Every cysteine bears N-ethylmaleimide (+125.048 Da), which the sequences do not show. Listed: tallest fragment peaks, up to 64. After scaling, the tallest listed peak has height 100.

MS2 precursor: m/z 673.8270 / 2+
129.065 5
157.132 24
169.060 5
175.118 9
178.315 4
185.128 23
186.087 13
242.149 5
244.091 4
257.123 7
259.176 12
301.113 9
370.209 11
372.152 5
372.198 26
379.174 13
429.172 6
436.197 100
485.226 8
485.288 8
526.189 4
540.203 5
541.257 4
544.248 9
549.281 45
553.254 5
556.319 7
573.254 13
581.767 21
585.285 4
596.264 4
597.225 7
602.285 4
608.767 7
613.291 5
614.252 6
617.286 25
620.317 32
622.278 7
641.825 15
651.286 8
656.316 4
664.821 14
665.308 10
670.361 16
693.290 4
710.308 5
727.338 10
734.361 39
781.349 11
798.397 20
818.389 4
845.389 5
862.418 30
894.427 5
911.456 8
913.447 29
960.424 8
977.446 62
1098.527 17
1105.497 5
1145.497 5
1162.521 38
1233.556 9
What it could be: {"LAGQDQNAIGGM(ox)R": "near certain, 99%"}
Modified residues: oxidation on M12 | Monoisotopic mass: 1345.6408 Da | Error: -1.0 ppm | Matched intensity: 88% | Backbone bonds with an ion: 11 of 12 | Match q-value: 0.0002 | Protein match: Eukaryotic translation initiation factor 6 (FGENESH: predicted gene_11.336, A0A061B3S8) | Position in protein: 225-237 | Taxon: Rhodotorula toruloides | Precursor neutral mass: 1345.639 Da | Residues the ladder does not order: G11-M12
Ion assignments: y4 = 436.197, y9 = 977.446, y5 = 549.281, y7 = 734.361, y11 = 1162.521, y6 = 620.317, y8 = 862.418, y9-CH4SO = 913.447, y4-CH4SO = 372.198, y12^2 = 617.286, a2 = 157.132, b2 = 185.128, y11^2 = 581.767, y11-CH4SO = 1098.527, y7-CH4SO = 670.361, precursor-CH4SO^2 = 641.825, precursor-H2O^2 = 664.821, y3 = 379.174, internal-GQ = 186.087, y11-NH3^2 = 573.254, b8-NH3 = 781.349, b4 = 370.209, b7 = 727.338, precursor-NH3^2 = 665.308, y1 = 175.118, internal-GQD = 301.113, y10-H2O^2 = 544.248, y12 = 1233.556, b9 = 911.456, b5 = 485.226, y9-NH3 = 960.424, y6-CH4SO = 556.319, internal-AGQ = 257.123, y12-NH3^2 = 608.767, internal-GQDQ = 429.172, y11-NH3 = 1145.497, b7-NH3 = 710.308, b3 = 242.149, b6 = 613.291, internal-QDQ = 372.152, y10^2 = 553.254, y8-NH3 = 845.389, b9-NH3 = 894.427, y10 = 1105.497, internal-AG = 129.065, internal-QD = 244.091, y12-CH4SO^2 = 585.285, b6-NH3 = 596.264

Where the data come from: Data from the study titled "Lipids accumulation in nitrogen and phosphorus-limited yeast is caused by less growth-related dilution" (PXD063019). The study's record names Yarrowia lipolytica and Rhodotorula toruloides. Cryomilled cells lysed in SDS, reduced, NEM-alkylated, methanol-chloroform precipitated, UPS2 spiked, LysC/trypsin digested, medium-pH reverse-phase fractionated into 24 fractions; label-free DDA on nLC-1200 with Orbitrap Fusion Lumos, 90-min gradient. Sample conditions: strain: IFO0880; material: cells; method: label-free data-dependent acquisition, Orbitrap Fusion Lumos. Proteolysis: trypsin. The fragments were produced by HCD.